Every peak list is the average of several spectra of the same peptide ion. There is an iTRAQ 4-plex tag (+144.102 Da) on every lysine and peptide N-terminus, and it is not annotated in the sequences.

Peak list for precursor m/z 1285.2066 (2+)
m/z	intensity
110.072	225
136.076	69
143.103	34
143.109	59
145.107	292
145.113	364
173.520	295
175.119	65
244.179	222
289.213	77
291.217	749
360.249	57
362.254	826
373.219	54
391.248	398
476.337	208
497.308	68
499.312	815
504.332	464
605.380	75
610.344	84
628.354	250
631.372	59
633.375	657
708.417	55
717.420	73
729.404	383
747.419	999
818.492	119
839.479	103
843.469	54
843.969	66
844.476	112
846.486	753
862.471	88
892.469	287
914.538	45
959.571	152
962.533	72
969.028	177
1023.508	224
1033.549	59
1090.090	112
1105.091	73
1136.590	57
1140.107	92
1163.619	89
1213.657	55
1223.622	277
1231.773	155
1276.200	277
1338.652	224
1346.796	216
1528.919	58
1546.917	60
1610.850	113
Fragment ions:
110.072  imm(H)
136.076  imm(Y)
145.107  cleaved tag
244.179  b1
291.217  y1
362.254  y2
391.248  b2
476.337  a3
499.312  y3
504.332  b3
605.380  a4
610.344  y4-H2O
628.354  y4
633.375  b4
708.417  b10-H2O++
717.420  b10++
729.404  y5
747.419  b5
818.492  a6
839.479  b12++
846.486  b6
862.471  y12++
892.469  y6
959.571  b7
962.533  b14-H2O++
969.028  y14++
1023.508  y7
1033.549  y15++
1090.090  y16++
1136.590  y8
1140.107  b17++
1163.619  y17++
1223.622  y9
1231.773  b8
1276.200  parent-H2O++
1338.652  y10
1346.796  b9
1546.917  b11
1610.850  y11
Top candidate: VFLENVIKDSIMYTEHAK (99%)
Modified residues: only the fixed ones
Calculated mass: 2568.3987 Da
Matched intensity: 87%
Backbone bonds with an ion: 17 of 17
Residues whose order the peaks leave open: none

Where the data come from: The sample was obtained from Plasmodium falciparum. How were the ions fragmented? By HCD.